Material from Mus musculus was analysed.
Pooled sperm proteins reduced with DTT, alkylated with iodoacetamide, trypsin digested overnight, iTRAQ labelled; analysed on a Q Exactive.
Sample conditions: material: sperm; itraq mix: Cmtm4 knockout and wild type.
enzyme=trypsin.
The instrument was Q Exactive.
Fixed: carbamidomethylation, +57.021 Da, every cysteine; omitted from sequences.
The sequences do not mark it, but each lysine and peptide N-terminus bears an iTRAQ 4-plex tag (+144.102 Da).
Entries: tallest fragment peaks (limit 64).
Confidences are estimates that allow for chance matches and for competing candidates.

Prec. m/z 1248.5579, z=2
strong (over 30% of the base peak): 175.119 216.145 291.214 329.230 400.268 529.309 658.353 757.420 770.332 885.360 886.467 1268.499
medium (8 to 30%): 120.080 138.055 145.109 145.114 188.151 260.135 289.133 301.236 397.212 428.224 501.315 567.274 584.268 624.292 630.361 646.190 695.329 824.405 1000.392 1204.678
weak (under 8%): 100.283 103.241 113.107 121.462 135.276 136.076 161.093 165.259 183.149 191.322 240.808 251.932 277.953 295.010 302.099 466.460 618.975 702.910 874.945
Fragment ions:
y1 +R 175.119
y4 +MFM 584.268
y6 +GE 770.332
y7 +D 885.360
y8 +D 1000.392
y11 +GPN 1268.499
b1 +A 216.145
b2 +L 329.230
b3 +A 400.268
b4 +E 529.309
b5 +E 658.353
b6 +V 757.420
b7 +E 886.467
y2-17 289.133
a1 188.151
a2 301.236
a4 501.315
a5 630.361
internal DGE 302.099
Imm-F 120.080
cleaved tag 145.109
What it could be: {"ALAEEVEVQDGPNDDGEMFMR": "near certain"}
Modified residues: only the fixed ones
Chemical formula: C101[13C]3H162N27[15N]O39S2
Precursor neutral mass: 2495.101 Da
Order not fixed by the main ion series: V8-D10, G11-N13, G16-E17, M18-M20